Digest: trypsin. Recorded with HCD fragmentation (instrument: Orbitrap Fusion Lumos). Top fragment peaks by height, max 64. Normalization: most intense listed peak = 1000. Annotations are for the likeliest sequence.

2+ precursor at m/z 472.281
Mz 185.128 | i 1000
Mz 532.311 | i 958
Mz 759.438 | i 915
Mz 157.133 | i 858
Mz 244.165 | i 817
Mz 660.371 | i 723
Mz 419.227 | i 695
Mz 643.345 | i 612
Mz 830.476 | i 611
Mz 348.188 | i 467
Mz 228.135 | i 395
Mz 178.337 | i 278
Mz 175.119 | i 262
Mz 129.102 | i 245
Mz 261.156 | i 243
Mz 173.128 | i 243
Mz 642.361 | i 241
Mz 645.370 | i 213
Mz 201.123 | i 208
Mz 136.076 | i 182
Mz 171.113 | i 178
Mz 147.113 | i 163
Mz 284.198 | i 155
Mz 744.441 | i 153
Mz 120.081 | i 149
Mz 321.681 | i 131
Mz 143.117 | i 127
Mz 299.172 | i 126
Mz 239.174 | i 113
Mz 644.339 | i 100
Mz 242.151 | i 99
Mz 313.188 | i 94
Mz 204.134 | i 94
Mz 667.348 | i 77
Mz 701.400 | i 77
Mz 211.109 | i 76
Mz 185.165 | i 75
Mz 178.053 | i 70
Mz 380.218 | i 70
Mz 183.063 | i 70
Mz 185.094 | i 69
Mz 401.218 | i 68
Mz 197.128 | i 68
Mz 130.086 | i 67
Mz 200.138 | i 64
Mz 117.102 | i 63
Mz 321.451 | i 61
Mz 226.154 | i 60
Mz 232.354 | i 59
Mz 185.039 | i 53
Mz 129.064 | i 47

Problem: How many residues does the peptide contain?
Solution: The peptide has 10 residues.

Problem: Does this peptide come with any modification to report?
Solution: No reportable modification.

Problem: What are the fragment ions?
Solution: y1-H2O (129.102), y1-NH3 (130.086), internal-AV-CO (143.117), y1 (147.113), a2 (157.133), internal-AV (171.113), b2 (185.128), internal-VQ-CO (200.138), y2 (204.134), internal-VQ (228.135), internal-QL (242.151), y3 (261.156), b3 (284.198), internal-AVQ (299.172), internal-QLA (313.188), y7-H2O^2+ (321.681), y4 (348.188), y8^2+ (380.218), y5-H2O (401.218), y5 (419.227), y6 (532.311), y7-H2O (642.361), y7-NH3 (643.345), y7 (660.371), y8 (759.438), y9 (830.476)

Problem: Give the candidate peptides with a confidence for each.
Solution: {"LAVQLASGGK": "99%"}